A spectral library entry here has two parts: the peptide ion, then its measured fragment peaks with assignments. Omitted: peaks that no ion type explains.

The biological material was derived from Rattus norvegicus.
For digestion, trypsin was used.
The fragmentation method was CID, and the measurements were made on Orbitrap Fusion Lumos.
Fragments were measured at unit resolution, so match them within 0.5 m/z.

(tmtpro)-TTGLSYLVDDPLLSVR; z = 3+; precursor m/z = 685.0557
274.3 / 0.052 y2
361.2 / 0.269 y3
362.3 / 0.079 y3 isotope
464.5 / 0.183 b6++
474.4 / 0.099 y4
521.1 / 1.000 b7++
564.4 / 0.067 b3
570.6 / 0.781 b8++
667.4 / 0.197 y6-NH3
668.5 / 0.081 y6-NH3 isotope
676.5 / 0.215 b10-H2O++
734.2 / 0.143 b11++
746.5 / 0.158 b5-H2O
790.7 / 0.249 b12++
799.5 / 0.213 y7
847.3 / 0.711 b13++
881.7 / 0.064 b14-H2O++
914.5 / 0.456 y8
927.5 / 0.320 b6
928.5 / 0.164 b6 isotope
940.2 / 0.071 b15++
1013.6 / 0.315 y9
1014.6 / 0.254 y9 isotope
1040.7 / 0.085 b7
1041.6 / 0.059 b7 isotope
Chance of being right: 99%

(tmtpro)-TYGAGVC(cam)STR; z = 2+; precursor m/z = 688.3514
406.3 / 0.260 b1
506.2 / 0.114 y4-NH3
523.3 / 0.080 y4
569.4 / 0.155 b2
626.4 / 0.153 b3
662.3 / 0.062 y6-NH3
669.4 / 0.073 a4
679.6 / 1.000 precursor-H2O++
697.4 / 0.123 b4
750.4 / 0.074 y7
754.4 / 0.186 b5
807.4 / 0.280 y8
808.4 / 0.071 y8 isotope
825.5 / 0.076 a6
853.5 / 0.397 b6
854.4 / 0.073 b6 isotope
970.5 / 0.526 y9
971.5 / 0.131 y9 isotope
1013.5 / 0.169 b7
1201.6 / 0.124 b9
1202.6 / 0.064 b9 isotope
Chance of being right: 99%

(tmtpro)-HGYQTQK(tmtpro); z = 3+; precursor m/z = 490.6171
395.8 / 0.581 b4++
404.8 / 0.074 y4++
437.4 / 0.428 b5-H2O++
442.3 / 0.163 b1
446.2 / 0.163 b5++
451.3 / 0.608 y1
452.4 / 0.105 y1 isotope
484.9 / 1.000 precursor-H2O+++
499.3 / 0.058 b2
510.5 / 0.216 b6++
579.4 / 0.251 y2
580.4 / 0.088 y2 isotope
662.4 / 0.273 b3
680.5 / 0.328 y3
681.4 / 0.075 y3 isotope
790.4 / 0.083 b4
Chance of being right: 99%

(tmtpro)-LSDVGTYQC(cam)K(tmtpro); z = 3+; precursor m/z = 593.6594
306.3 / 0.173 y2++
370.4 / 0.290 y3++
430.4 / 0.120 b6-H2O++
439.5 / 0.068 b6++
451.5 / 0.923 y1
452.4 / 0.190 y1 isotope
502.5 / 0.115 y5++
512.0 / 1.000 b7-H2O++
520.7 / 0.159 b7++
531.0 / 0.118 y6++
575.8 / 0.385 b8-H2O++
580.5 / 0.054 y7++
584.8 / 0.191 b8++
611.4 / 0.978 y2
612.4 / 0.197 y2 isotope
620.4 / 0.078 b3
656.0 / 0.130 b9-H2O++
664.9 / 0.399 b9++
719.5 / 0.199 b4
720.4 / 0.057 b4 isotope
722.4 / 0.063 y3-NH3
739.4 / 0.406 y3
740.4 / 0.108 y3 isotope
776.4 / 0.102 b5
777.5 / 0.039 b5 isotope
859.5 / 0.177 b6-H2O
860.5 / 0.048 b6-H2O isotope
877.5 / 0.423 b6
878.5 / 0.141 b6 isotope
1040.6 / 0.173 b7
1041.6 / 0.075 b7 isotope
1168.6 / 0.048 b8
Chance of being right: 99%

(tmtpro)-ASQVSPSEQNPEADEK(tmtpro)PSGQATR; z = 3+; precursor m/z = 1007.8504
376.3 / 0.167 b1
574.8 / 0.200 y8++
591.4 / 0.325 b3
639.6 / 1.000 y9++
690.4 / 0.468 b4
691.4 / 0.168 b4 isotope
716.4 / 0.900 y7
717.4 / 0.416 y7 isotope
732.7 / 0.286 y11++
759.5 / 0.133 b5-H2O
777.5 / 0.579 b5
778.5 / 0.223 b5 isotope
836.7 / 0.139 y13-H2O++
845.7 / 0.748 y13++
902.8 / 0.245 y14++
966.8 / 0.134 y15++
1090.6 / 0.179 b8
1123.4 / 0.759 y18++
1148.7 / 0.188 y8
1154.0 / 0.737 b16++
1166.9 / 0.471 y19++
1216.4 / 0.178 y20++
1218.7 / 0.136 b9
1277.7 / 0.183 y9
1278.7 / 0.169 y9 isotope
1324.0 / 0.364 y22++
1332.7 / 0.314 b10
1333.7 / 0.261 b10 isotope
1689.8 / 0.148 y13
1744.8 / 0.188 b14
Chance of being right: 99%